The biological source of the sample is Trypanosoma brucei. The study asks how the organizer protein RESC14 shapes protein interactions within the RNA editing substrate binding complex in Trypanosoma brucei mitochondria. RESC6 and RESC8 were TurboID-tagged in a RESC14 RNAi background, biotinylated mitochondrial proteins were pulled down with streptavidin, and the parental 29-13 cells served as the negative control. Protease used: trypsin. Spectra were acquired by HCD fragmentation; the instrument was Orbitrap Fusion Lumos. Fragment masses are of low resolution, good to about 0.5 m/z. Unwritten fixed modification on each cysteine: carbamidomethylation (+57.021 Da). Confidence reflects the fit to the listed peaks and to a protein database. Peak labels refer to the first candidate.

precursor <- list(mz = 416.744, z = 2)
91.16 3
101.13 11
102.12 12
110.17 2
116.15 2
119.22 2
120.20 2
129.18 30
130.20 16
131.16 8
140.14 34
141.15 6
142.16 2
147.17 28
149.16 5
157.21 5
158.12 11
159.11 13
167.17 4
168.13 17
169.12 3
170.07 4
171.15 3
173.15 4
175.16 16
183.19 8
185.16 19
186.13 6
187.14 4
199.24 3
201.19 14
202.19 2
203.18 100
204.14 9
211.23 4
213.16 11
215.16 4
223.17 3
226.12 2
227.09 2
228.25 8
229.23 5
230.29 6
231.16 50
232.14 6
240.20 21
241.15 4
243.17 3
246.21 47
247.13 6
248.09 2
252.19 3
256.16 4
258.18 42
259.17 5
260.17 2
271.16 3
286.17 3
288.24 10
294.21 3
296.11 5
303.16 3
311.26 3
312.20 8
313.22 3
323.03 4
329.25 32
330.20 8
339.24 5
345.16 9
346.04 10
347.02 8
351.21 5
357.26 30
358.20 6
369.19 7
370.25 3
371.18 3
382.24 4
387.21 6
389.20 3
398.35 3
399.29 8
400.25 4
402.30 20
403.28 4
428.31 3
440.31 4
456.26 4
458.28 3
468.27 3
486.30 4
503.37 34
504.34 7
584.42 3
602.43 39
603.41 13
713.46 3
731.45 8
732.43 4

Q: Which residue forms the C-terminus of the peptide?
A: K, lysine.

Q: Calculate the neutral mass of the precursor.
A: The m/z less the proton mass (1.00728), all multiplied by 2, is 831.473 Da.

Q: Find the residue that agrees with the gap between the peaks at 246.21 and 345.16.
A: Observed difference: 98.95. Matching residue: valine (V). Residue mass: 99.07.

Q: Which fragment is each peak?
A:
  147.17 y1
  246.21 y2
  345.16 y3
  402.30 y4
  503.37 y5
  602.43 y6
  731.45 y7
  231.16 b2
  129.18 y1-H2O
  228.25 y2-H2O
  486.30 y5-NH3
  584.42 y6-H2O
  713.46 y7-H2O
  213.16 b2-H2O
  312.20 b3-H2O
  203.18 a2
  504.34 y5+i
  603.41 y6+i
  732.43 y7+i

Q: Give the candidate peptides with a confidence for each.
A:
* TEVTGVVK, probability 99%

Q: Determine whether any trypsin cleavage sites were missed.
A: No, none.

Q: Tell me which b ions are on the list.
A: b2.